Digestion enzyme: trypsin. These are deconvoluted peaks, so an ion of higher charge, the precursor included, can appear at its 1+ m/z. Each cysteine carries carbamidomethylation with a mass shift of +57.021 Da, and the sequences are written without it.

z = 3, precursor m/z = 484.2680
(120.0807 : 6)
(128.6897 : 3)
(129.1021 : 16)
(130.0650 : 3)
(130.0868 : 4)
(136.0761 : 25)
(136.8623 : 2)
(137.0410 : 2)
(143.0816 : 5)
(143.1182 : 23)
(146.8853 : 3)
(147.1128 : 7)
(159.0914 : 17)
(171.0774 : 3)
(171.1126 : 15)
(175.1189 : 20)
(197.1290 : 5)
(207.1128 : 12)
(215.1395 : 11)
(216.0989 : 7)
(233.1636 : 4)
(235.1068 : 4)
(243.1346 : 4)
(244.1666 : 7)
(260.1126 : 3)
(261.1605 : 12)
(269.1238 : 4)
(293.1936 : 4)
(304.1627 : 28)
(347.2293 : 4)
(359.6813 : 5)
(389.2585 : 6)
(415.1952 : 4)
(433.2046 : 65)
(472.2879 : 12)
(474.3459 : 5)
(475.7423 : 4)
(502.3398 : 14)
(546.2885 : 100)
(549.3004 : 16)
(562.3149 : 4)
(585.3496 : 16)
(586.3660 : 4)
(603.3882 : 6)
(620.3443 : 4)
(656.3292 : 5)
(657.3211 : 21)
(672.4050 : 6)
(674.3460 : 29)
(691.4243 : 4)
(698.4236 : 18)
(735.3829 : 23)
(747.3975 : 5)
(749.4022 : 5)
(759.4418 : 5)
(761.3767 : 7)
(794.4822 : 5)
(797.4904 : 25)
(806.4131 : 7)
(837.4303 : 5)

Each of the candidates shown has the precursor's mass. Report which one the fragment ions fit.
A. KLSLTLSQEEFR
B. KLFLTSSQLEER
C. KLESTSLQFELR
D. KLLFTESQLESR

KLFLTSSQLEER, option B. Number of matched b and y ions: 1 for A, 9 for B, 1 for C and 3 for D.

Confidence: 0.99
Ion assignments: 175.1189 -> y1, 304.1627 -> y2, 433.2046 -> y3, 546.2885 -> y4, 674.3460 -> y5, 761.3767 -> y6, 389.2585 -> b3, 502.3398 -> b4, 603.3882 -> b5, 415.1952 -> y3-H2O, 656.3292 -> y5-H2O, 657.3211 -> y5-NH3, 586.3660 -> b5-NH3, 293.1936 -> b5-H2O 2+, 672.4050 -> b6-H2O, 759.4418 -> b7-H2O, 474.3459 -> a4, 197.1290 -> int LT-H2O, 215.1395 -> int LT, 216.0989 -> int SQ, 233.1636 -> int LF-CO, 243.1346 -> int LE, 261.1605 -> int LF, 120.0807 -> Imm-F